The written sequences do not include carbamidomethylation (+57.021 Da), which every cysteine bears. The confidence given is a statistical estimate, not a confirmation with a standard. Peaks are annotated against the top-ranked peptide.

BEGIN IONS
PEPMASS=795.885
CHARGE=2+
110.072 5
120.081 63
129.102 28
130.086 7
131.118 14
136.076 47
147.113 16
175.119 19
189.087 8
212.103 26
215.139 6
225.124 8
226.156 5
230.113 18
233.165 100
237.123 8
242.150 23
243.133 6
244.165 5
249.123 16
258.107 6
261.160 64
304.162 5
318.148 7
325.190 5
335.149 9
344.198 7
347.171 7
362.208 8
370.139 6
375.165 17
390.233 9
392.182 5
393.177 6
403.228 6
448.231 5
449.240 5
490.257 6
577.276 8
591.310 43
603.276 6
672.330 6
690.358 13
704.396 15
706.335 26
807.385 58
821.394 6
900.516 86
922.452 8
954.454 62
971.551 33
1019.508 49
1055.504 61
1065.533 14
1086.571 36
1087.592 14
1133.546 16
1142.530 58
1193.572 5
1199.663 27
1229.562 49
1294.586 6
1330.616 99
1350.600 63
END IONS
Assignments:
y1 175.119
y2 304.162
y3 403.228
y4 490.257
y5 591.310
y6 706.335
y7 807.385
y8 954.454
y9 1055.504
y10 1142.530
y11 1229.562
y12 1330.616
b2 261.160
b3 362.208
b4 449.240
b3-H2O 344.198
a2 233.165
int. TS 189.087
int. FT 249.123
imm. F 120.081
Putative peptide: IFTSSTFTDTSVER, 0.99
Modifications: none
Molecular formula: C69H107N17O26
Theoretical neutral mass: 1589.7573 Da
Share of listed intensity explained: 52%
Backbone bonds with an ion: 12 of 13
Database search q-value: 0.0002
Neutral mass: 1589.755 Da
Residues the ladder does not order: I1-F2

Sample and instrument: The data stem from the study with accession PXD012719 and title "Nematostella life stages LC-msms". Biological source: Nematostella vectensis. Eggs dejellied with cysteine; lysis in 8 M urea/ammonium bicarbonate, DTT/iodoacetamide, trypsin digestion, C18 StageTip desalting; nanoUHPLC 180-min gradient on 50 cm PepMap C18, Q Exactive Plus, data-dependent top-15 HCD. Protease: trypsin. Charge deconvolution was applied to those fragments whose charge was readable.